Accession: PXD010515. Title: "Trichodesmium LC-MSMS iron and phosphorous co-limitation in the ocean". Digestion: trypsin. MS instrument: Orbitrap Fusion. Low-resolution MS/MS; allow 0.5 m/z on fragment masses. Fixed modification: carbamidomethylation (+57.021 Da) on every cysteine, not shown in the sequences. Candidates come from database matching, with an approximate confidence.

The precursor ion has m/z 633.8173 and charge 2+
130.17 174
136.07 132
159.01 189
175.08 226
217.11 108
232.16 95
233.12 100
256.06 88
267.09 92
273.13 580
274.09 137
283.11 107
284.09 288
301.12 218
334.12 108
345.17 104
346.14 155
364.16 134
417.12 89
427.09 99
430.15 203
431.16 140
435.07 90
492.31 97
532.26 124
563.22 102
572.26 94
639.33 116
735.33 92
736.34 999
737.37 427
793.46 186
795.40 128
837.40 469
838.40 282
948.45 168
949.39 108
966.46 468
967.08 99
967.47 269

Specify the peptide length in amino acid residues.
A total of 10 residues.

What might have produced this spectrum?
  NWETPFFIGR | secure, 99%

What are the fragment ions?
- Imm-W, 159.01
- y1+, 175.08
- y2+, 232.16
- a2+, 273.13
- b2-H2O+, 283.11
- b2-NH3+, 284.09
- b2+, 301.12
- y3+, 345.17
- b3+, 430.15
- y4+, 492.31
- y5+, 639.33
- y6+, 736.34
- y6+ isotope, 737.37
- y7+, 837.40
- y7+ isotope, 838.40
- y8-H2O+, 948.45
- y8-H2O+ isotope, 949.39
- y8+, 966.46

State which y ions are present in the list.
y1, y2, y3, y4, y5, y6, y7 and y8.

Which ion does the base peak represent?
The peak at m/z 736.34 comes from y6+, that is, the last 6 residues (PFFIGR), charge 1+.

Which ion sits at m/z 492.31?
The m/z 492.31 peak is y4+, meaning the last 4 residues (FIGR), charge 1+.